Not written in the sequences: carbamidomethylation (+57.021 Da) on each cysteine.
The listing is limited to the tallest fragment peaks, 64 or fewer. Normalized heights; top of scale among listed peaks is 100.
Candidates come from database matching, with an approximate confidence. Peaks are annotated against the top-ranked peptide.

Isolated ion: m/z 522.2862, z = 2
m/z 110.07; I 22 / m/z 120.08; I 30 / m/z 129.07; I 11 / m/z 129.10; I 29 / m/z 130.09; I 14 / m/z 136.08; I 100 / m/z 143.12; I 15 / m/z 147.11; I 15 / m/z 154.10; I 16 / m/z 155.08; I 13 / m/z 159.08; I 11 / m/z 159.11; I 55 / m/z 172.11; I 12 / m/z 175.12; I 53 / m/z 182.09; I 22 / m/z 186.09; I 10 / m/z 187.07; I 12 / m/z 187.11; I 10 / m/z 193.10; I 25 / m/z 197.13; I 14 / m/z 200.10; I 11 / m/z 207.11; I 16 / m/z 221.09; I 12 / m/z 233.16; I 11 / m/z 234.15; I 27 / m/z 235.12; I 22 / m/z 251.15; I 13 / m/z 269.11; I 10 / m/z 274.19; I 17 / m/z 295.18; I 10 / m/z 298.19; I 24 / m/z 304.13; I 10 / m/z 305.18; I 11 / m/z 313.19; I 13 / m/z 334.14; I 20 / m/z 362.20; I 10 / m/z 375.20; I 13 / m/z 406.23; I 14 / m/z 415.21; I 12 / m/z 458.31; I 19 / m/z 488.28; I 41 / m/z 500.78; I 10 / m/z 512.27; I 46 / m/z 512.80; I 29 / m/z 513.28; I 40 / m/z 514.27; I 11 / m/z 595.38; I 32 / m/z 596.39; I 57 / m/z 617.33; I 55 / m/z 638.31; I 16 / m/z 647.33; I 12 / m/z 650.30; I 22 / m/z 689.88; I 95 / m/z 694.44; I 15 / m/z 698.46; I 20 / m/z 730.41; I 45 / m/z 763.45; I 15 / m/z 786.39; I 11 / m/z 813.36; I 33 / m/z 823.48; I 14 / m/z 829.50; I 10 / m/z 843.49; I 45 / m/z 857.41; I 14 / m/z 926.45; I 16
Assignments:
| m/z | ion |
|---|---|
| 136.08 | Y immonium |
| 175.12 | y1 |
| 513.28 | precursor-H2O++ |
| 595.38 | y5 |
| 193.10 | a2 |
| 298.19 | y5++ |
| 110.07 | H immonium |
| 458.31 | y4 |
| 694.44 | y6 |
| 823.48 | y7 |
| 221.09 | b2 |
Putative peptide: GYEVHGLIR (prob. 99%)
PTMs: none | Chemical formula: C47H74N14O13 | Mass error: +1.8 ppm | Backbone bonds with an ion: 5 of 8 | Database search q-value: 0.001 | From protein: GDP-mannose 4,6-dehydratase (gmdA, P71790) | Residues: 25-33 | Species: Mycobacterium tuberculosis | Neutral mass: 1042.558 Da
Probably co-isolated: AGQLHMIYEDTASK (3+, m/z 521.92): b2 129.07, y1 147.11, y2 234.15, y3 305.18, y4 406.23, b6 638.31, y6 650.30, y7 813.36, y8 926.45

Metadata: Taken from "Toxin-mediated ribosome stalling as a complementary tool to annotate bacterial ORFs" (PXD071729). Sample origin: Mycobacterium tuberculosis H37Rv. The enzyme used for digestion was trypsin. For these measurements the instrument was Orbitrap Eclipse.